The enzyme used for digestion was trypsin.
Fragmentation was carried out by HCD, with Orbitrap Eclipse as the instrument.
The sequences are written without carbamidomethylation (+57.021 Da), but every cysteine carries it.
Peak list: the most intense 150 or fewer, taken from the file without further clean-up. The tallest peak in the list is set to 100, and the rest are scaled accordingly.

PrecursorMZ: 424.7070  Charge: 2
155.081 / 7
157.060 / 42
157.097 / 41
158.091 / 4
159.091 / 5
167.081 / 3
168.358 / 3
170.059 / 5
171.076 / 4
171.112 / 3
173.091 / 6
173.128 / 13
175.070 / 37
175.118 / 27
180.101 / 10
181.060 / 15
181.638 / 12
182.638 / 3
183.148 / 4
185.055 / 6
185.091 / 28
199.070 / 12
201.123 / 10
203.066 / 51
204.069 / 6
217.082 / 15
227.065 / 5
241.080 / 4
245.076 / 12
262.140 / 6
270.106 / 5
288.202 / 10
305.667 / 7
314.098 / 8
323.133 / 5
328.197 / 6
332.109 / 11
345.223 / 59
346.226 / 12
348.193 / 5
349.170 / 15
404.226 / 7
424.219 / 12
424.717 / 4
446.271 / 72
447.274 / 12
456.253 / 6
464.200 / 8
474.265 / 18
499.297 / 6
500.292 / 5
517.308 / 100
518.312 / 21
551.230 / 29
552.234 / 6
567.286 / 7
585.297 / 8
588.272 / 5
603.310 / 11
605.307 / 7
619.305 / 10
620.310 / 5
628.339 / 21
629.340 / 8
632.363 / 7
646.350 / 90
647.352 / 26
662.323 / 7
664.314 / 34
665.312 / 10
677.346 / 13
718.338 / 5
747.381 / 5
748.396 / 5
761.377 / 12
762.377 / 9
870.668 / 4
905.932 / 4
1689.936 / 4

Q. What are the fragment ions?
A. {"155.081": "int AT-H2O", "158.091": "y1-NH3", "171.112": "int GL", "173.091": "int AT", "175.070": "a2", "175.118": "y1", "185.055": "b2-H2O", "203.066": "b2", "204.069": "b2 iso1", "217.082": "int DE-CO", "227.065": "int DE-H2O", "245.076": "int DE", "288.202": "y2", "314.098": "b3-H2O", "328.197": "y3-NH3", "332.109": "b3", "345.223": "y3", "346.226": "y3 iso1", "446.271": "y4", "447.274": "y4 iso1", "499.297": "y5-H2O", "517.308": "y5", "518.312": "y5 iso1", "628.339": "y6-H2O", "629.340": "y6-H2O iso1", "646.350": "y6", "647.352": "y6 iso1", "761.377": "y7", "762.377": "y7 iso1"}

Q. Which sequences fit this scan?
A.
1. SDEATGLR (confidence 0.99)

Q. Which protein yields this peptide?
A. Protein transport protein SBH1 (SBH1, P52870), residues 44 to 51.

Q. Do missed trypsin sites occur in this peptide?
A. It has none.

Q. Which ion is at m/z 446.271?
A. m/z 446.271 represents y4, namely the last 4 residues (TGLR), charge 1+.

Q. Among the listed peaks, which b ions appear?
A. b2 and b3.